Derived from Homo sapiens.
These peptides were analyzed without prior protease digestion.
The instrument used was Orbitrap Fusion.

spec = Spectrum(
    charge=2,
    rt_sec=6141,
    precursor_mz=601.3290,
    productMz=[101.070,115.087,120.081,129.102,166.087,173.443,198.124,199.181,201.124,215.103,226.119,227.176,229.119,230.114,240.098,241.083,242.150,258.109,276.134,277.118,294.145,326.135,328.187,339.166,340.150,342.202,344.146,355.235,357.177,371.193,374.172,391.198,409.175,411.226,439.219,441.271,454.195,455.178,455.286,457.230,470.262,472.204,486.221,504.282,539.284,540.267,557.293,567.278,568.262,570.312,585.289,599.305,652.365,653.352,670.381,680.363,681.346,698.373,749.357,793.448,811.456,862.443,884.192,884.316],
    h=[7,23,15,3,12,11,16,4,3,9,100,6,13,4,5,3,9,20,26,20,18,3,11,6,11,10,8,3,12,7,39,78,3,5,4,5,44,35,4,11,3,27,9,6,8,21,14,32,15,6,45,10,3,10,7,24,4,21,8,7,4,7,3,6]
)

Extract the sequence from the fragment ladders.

The precursor ion at m/z 601.3290 carries charge 2+, so its neutral mass is 1200.643 Da.

y series read C-terminus first; origin at water plus a proton (19.018):
y1 166.087: +147.069 = F
y2 294.145: +128.058 = Q
y3 391.198: +97.053 = P
y4 504.282: +113.084 = L/I
Remaining mass between the last y ion and MH+: 697.37 = a gap of unknown composition

From the N-terminus, the b series, with one proton (1.007) as its origin:
b2 258.109: +257.102 = a mass that would fit A + W, or E + Q
b3 357.177: +99.068 = V
b4 472.204: +115.027 = D
b5 585.289: +113.085 = L/I
b6 698.373: +113.084 = L/I
b7 811.456: +113.083 = L/I
MH+ minus water minus the last b ion: 372.18 = a gap of unknown composition

Together the steps give [257.102]VDLLLPQF, with each open stretch written as its mass. I and L are not distinguished.

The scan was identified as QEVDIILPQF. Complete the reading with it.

The gap of 257.102 is QE, calculated 257.101.
Whole peptide: calculated 1200.639 Da, measured 1200.643.

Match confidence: very high, 99%
Marked peaks:
101.07 a1
120.08 imm F
166.09 y1
198.12 internal PQ-CO
199.18 internal II-CO
201.12 internal EV-CO
215.10 internal VD
226.12 internal PQ
227.18 internal II
229.12 internal EV
230.11 a2
240.10 b2-H2O
241.08 b2-NH3
258.11 b2
276.13 y2-H2O
277.12 y2-NH3
294.15 y2
326.14 internal EVD-H2O
328.19 internal VDI
339.17 b3-H2O
340.15 b3-NH3
342.20 internal DII
344.15 internal EVD
357.18 b3
374.17 y3-NH3
391.20 y3
441.27 internal VDII
454.20 b4-H2O
455.18 b4-NH3
455.29 internal DIIL
457.23 internal EVDI
472.20 b4
504.28 y4
557.29 a5
567.28 b5-H2O
568.26 b5-NH3
585.29 b5
670.38 a6
680.36 b6-H2O
681.35 b6-NH3
698.37 b6
793.45 b7-H2O
811.46 b7